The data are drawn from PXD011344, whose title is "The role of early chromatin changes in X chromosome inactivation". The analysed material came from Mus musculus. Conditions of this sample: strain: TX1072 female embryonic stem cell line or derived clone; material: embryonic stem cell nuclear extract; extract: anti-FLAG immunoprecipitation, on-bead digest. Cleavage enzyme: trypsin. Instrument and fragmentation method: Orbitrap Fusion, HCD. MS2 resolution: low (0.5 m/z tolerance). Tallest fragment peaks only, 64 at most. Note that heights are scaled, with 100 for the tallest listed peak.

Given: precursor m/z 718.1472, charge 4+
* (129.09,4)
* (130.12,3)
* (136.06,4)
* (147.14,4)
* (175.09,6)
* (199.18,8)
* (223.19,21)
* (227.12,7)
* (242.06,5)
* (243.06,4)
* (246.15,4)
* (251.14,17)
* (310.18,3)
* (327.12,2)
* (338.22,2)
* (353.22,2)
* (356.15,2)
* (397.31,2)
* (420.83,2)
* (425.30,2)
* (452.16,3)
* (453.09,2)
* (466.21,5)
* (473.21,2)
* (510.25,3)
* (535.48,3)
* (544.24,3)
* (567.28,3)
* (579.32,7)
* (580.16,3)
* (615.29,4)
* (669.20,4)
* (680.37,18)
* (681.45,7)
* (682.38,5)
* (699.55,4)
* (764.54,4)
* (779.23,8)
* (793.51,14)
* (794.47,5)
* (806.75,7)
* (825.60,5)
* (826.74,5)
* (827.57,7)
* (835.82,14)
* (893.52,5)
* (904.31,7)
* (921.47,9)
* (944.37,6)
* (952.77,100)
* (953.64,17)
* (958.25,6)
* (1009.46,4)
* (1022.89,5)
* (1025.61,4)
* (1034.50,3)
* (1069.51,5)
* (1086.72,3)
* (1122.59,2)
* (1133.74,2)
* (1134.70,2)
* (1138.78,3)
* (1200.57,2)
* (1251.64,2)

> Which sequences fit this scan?
  LLEENVEQNMIGRLPVLQLTIQYR (confidence 0.99)

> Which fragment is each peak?
175.09 y1, 466.21 y3, 579.32 y4, 680.37 y5, 793.51 y6, 397.31 y6^2+, 921.47 y7, 1034.50 y8, 1133.74 y9, 567.28 y9^2+, 835.82 y14^2+, 958.25 y16^2+, 227.12 b2, 356.15 b3, 1069.51 b9, 1200.57 b10, 199.18 a2, 136.06 Imm-Y, 580.16 y4 iso1, 681.45 y5 iso1, 794.47 y6 iso1, 1134.70 y9 iso1

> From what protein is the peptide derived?
Probable helicase senataxin (Setx, A2AKX3), residues 2212 to 2235.

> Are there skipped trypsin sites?
1; cleavage was missed after R13.